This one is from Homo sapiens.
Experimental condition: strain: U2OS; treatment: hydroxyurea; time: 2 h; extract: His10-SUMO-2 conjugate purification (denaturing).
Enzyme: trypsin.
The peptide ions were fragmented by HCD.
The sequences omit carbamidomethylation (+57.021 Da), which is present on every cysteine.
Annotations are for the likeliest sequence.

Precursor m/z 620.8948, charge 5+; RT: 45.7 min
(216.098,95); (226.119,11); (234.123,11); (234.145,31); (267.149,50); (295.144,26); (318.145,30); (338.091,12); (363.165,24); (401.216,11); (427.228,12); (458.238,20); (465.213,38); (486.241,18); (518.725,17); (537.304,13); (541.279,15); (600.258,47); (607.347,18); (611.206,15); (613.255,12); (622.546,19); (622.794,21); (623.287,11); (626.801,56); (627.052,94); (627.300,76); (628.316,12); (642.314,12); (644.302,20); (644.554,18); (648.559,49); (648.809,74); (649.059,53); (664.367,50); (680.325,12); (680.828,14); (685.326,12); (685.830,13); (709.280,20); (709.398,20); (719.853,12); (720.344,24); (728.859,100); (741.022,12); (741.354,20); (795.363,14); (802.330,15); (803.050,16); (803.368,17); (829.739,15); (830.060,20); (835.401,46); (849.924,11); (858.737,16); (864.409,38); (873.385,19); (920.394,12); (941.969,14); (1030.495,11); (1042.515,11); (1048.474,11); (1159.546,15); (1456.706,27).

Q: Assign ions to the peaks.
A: {"y_2 +SK": 234.145, "y_5 +PYI": 607.347, "y_6 +G": 664.367, "y_7++ +H": 401.216, "y_8++ +N": 458.238, "y_9 +D": 1030.495, "y_10 +E": 1159.546, "y_12++ +TV": 680.325, "y_13 +P": 1456.706, "y_13++": 728.859, "y_13+++": 486.241, "y_15++ +NK": 849.924, "y_17++ +PS": 941.969, "y_17+++": 628.316, "y_19++ +SN": 1042.515, "y_20+++ +H": 741.022, "y_22+++ +GE": 803.050, "y_23+++ +P": 835.401, "y_24+++ +S": 864.409, "b_2 +TN": 216.098, "b_3 +F": 363.165, "y_13-H2O++": 719.853, "y_13-NH3++": 720.344, "GPY internal": 318.145, "PSNK internal": 427.228, "y_12++ isotope": 680.828, "y_20+++ isotope": 741.354}

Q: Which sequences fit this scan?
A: TNFFSPGEHSNPSNKPTVEDNHGPYISK (near certain)

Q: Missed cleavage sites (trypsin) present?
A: Count: 0.

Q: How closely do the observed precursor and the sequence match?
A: Calculated m/z: 620.8937; error: +1.7 ppm.

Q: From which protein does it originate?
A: Zinc finger protein 106 (ZNF106, Q9H2Y7), residues 478 to 505.

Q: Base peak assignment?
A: The ion observed at m/z 728.859 is y_13++. It represents the last 13 residues (PTVEDNHGPYISK), charge 2+.